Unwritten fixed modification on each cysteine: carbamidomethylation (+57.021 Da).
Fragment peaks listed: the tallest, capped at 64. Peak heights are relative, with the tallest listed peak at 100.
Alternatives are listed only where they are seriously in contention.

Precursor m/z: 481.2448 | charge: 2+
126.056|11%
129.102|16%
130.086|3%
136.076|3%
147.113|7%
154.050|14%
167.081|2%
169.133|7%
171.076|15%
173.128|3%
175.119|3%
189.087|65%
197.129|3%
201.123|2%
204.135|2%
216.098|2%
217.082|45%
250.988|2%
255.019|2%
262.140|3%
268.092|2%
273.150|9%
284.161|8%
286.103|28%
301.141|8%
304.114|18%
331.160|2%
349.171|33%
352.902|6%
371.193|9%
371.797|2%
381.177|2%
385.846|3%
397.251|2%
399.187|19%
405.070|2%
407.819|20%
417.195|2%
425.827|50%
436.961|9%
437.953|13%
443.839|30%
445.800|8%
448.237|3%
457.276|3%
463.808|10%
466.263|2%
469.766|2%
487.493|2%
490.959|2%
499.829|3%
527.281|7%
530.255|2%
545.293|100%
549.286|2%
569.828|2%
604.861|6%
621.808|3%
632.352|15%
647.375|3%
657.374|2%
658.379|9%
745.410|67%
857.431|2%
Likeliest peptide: SESLPVSDK [confident, 99%]
Formula: C40H68N10O17
Theoretical neutral mass: 960.4764 Da
Explained intensity: 62%
Bonds covered: 7 of 8
Protein: Fanconi anemia group M protein (FANCM, Q8IYD8)
Taxon: Homo sapiens
Peak identities:
ion	m/z
y1 +K	147.113
y2 +D	262.140
y3 +S	349.171
y4 +V	448.237
y5 +P	545.293
y5 2+	273.150
y6 +L	658.379
y7 +S	745.410
b2 +SE	217.082
b3 +S	304.114
b4 +L	417.195
y1-H2O	129.102
y1-NH3	130.086
y3-H2O	331.160
y5-H2O	527.281
y8-NH3	857.431
b3-H2O	286.103
b4-H2O	399.187
a2	189.087
internal-PV-CO	169.133
internal-SL-CO	173.128
internal-PV	197.129
internal-SL	201.123
internal-PVS	284.161

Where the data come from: Origin (species): Homo sapiens. The enzyme used for digestion was trypsin. Fragmentation used: HCD.